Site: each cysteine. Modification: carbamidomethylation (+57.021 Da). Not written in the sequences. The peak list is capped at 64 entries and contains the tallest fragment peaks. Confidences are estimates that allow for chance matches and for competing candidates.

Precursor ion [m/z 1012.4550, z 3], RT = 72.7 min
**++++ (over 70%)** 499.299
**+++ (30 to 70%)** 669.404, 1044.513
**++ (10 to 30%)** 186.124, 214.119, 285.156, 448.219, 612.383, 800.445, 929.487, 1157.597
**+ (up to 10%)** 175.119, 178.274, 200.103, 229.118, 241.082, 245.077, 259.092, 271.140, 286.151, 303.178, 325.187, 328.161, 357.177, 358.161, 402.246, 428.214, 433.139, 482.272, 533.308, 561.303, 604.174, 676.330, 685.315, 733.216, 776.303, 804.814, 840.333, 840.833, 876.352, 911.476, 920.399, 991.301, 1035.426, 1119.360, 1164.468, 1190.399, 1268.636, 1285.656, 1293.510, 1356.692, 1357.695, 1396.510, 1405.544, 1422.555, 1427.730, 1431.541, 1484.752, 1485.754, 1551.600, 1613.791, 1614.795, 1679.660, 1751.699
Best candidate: NVAYIDDEDEEQ(deam)EGAAQLDEMGLPVQR - 99%
Modifications: deamidation on Q12 | Calculated monoisotopic mass: 3034.3350 Da | Precursor mass error: +2.7 ppm | Backbone bonds with an ion: 24 of 26 | From protein: DNA replication licensing factor MCM2 (MCM2, P29469) | Location: 125-151 | Species: Saccharomyces cerevisiae
Peak identities:
mz,ion
175.119,y1+
303.178,y2+
402.246,y3+
499.299,y4+
612.383,y5+
669.404,y6+
800.445,y7+
929.487,y8+
1044.513,y9+
1157.597,y10+
1285.656,y11+
1356.692,y12+
1427.730,y13+
1484.752,y14+
1613.791,y15+
214.119,b2+
285.156,b3+
448.219,b4+
561.303,b5+
676.330,b6+
920.399,b8+
1035.426,b9+
1164.468,b10+
1293.510,b11+
1422.555,b12+
1551.600,b13+
1679.660,b15+
286.151,y2-NH3+
482.272,y4-NH3+
911.476,y8-H2O+
1268.636,y11-NH3+
186.124,a2+
533.308,a5+
200.103,AQ internal
229.118,ID internal
241.082,EE-H2O internal
245.077,DE internal
259.092,EE internal
271.140,AAQ internal
325.187,PVQ internal
328.161,GAAQ internal
357.177,QLD internal
358.161,LDE internal
428.214,AQLD internal
433.139,DEMG internal
1357.695,y12+ iso1
1485.754,y14+ iso1
1614.795,y15+ iso1

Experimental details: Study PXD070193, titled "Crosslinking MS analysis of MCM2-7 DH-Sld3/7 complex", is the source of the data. Species of origin: Saccharomyces cerevisiae. Conditions of this sample: run type: fraction series; material: purified MCM2-7 double hexamer-Sld3/Sld7 protein complex; treatment: BS3 crosslinking; dose: 5 mM BS3; extract: tryptic peptides, size exclusion enriched crosslinked peptides; fraction: SEC fraction 8. The protease here was trypsin. Instrument used: Orbitrap Fusion Lumos.